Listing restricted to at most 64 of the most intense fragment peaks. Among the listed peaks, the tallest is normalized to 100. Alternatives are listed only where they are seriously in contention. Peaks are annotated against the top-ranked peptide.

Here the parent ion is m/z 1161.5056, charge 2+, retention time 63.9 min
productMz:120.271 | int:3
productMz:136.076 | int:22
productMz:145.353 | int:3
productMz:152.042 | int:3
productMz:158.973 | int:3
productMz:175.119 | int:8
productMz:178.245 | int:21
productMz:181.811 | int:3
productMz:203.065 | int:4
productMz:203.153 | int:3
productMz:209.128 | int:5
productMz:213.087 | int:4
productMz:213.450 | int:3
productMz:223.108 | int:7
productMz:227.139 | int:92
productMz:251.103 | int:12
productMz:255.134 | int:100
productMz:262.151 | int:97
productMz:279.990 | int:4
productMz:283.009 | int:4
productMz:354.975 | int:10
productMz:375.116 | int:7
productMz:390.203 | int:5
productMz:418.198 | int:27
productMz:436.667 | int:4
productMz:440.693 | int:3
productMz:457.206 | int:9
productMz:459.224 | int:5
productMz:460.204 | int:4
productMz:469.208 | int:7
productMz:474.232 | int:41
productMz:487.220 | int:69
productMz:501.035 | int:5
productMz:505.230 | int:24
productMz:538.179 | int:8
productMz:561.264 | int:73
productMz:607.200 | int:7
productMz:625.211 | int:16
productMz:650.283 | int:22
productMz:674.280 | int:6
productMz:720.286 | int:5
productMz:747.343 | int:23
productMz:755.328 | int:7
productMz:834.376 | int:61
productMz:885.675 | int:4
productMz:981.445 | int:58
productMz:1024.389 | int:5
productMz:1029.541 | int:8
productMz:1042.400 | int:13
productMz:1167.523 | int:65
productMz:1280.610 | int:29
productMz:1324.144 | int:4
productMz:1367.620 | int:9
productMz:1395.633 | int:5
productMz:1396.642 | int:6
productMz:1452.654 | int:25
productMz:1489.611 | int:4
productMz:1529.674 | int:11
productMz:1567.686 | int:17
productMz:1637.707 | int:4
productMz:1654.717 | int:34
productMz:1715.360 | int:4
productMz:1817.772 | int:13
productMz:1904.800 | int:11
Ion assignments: b2 = 255.134, y2 = 262.151, a2 = 227.139, y5 = 561.264, b4-H2O = 487.220, y9 = 1167.523, y7 = 834.376, y8 = 981.445, y4 = 474.232, y14 = 1654.717, y10 = 1280.610, b3 = 418.198, y12 = 1452.654, b4 = 505.230, y6 = 747.343, b5-H2O = 650.283, Y immonium = 136.076, y13 = 1567.686, y15 = 1817.772, b9 = 1042.400, int YS = 251.103, y16 = 1904.800, y4-NH3 = 457.206, y1 = 175.119, int SDGD = 375.116, b6 = 755.328, int YS-CO = 223.108, y11 M+1 = 1396.642, b9-H2O = 1024.389, y11 = 1395.633, a3 = 390.203, int PD = 213.087, int SD = 203.065
Candidate: (+26)-DLYSYSDGDIWFSWSPDSR
Match probability: 0.85
Modified residues: an acetaldehyde adduct on the N-terminus
Calculated monoisotopic mass: 2320.9913 Da
Explained intensity: 84%
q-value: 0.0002
Measured neutral mass: 2320.997 Da

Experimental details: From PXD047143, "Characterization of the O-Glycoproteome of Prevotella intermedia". The sample comes from Prevotella intermedia ATCC 25611 = DSM 20706. Sample conditions: strain: ATCC 25611. Enzyme used for proteolysis: trypsin. Recorded on Orbitrap Fusion Lumos.